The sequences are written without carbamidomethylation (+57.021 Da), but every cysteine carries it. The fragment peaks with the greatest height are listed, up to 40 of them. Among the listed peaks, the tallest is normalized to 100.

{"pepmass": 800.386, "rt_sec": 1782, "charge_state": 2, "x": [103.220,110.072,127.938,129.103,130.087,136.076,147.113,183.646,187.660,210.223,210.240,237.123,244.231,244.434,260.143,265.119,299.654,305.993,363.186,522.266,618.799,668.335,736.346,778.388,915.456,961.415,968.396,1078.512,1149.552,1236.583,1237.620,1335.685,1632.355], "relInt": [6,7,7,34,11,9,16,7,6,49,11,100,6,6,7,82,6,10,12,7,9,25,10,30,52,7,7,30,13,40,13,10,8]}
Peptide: TYVSAYHSTNLSEK
How sure: 0.99
Modified residues: none
Molecular formula: C70H106N18O25
Theoretical neutral mass: 1598.7577 Da
Matched intensity: 73%
Bond coverage: 8 of 13
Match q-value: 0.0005
Source protein: N-acetylmuramoyl-L-alanine amidase,autolysin cwp6 (cwp6, Q183L9)
Location: 434-447
Measured neutral mass: 1598.757 Da
Stretches of unproven order: T1-Y2, S8-L11, S12-E13
Assigned peaks: Imm-H = 110.072, y1-18 = 129.103, y1-17 = 130.087, Imm-Y = 136.076, y1 = 147.113, a2 = 237.123, b2 = 265.119, y3 = 363.186, b5 = 522.266, y11^2 = 618.799, y12^2 = 668.335, y7 = 778.388, y8 = 915.456, y9 = 1078.512, y10 = 1149.552, y11 = 1236.583

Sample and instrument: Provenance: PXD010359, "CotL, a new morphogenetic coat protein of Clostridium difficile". The sample was sourced from Clostridioides difficile 630. The sample: strain: 630; material: spores; extract: total spore proteins, urea 8 M. Digest: trypsin. Tandem mass spectra were obtained on Q Exactive HF by means of HCD fragmentation.